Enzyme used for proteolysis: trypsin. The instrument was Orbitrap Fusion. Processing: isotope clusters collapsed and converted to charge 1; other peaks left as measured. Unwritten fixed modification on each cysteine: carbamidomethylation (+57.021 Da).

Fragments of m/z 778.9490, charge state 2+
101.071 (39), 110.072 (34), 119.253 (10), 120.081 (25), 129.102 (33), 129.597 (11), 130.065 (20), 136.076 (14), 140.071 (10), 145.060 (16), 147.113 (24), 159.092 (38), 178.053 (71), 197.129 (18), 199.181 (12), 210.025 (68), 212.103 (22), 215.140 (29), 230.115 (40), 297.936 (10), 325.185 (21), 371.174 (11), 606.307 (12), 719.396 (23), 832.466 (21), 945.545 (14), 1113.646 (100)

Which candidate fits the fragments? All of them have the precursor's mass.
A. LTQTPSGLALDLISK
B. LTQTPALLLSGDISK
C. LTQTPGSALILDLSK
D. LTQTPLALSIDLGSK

LTQTPALLLSGDISK, labeled B.

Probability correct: 0.99
Matched peaks: y1 at 147.11, y6 at 606.31, y7 at 719.40, y8 at 832.47, y9 at 945.55, y11 at 1113.65, b2 at 215.14, y1-H2O at 129.10, b2-H2O at 197.13, b3-H2O at 325.19, immonium Q at 101.07